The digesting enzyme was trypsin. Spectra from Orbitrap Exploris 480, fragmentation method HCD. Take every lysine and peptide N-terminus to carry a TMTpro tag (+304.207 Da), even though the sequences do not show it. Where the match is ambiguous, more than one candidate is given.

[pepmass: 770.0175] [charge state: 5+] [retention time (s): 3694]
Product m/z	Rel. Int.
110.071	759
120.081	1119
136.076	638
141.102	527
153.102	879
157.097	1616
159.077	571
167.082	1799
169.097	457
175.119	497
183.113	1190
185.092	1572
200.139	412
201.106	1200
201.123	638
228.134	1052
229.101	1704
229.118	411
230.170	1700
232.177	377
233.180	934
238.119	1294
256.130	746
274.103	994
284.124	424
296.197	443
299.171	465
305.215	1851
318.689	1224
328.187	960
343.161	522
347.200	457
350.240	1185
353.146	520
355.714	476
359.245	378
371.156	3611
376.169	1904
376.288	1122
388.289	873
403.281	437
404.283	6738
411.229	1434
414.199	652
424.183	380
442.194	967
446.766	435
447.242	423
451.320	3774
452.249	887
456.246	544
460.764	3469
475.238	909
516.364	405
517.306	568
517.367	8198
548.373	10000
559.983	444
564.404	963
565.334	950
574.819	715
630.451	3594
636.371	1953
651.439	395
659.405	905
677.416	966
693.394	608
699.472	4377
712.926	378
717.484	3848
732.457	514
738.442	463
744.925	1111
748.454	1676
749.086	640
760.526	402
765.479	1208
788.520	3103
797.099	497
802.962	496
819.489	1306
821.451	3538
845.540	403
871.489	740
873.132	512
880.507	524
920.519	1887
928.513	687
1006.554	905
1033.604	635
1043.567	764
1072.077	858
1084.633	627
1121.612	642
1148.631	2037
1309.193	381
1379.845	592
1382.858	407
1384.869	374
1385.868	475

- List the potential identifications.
  VIISAPSADAPMFVMGVNHEKYDNSLK, 0.99

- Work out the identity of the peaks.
  110.071 imm(H), 120.081 imm(F), 136.076 imm(Y), 238.119 int. SAP-H2O, 256.130 int. SAP, 274.103 int. SAD, 284.124 int. DAP, 305.215 tag ion, 343.161 int. SAPS, 371.156 int. PSAD, 376.169 int. PMF, 376.288 a1, 404.283 b1, 442.194 int. PSADA, 451.320 y1, 475.238 int. PMFV, 517.367 b2, 564.404 y2, 630.451 b3, 651.439 y3, 699.472 b4-H2O, 717.484 b4, 738.442 y7²⁺, 748.454 y4-NH3, 760.526 a5, 765.479 y4, 788.520 b5, 797.099 y15³⁺, 802.962 y8²⁺, 871.489 y9²⁺, 873.132 y17³⁺, 880.507 y5, 928.513 y10²⁺, 1006.554 y12²⁺, 1043.567 y6, 1072.077 y13²⁺, 1121.612 y14²⁺, 1309.193 y17²⁺

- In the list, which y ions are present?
  y1, y2, y3, y4, y5, y6, y7, y8, y9, y10, y12, y13, y14, y15 and y17.

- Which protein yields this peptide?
  Glyceraldehyde-3-phosphate dehydrogenase (GAPDH, P04406), residues 119 to 145.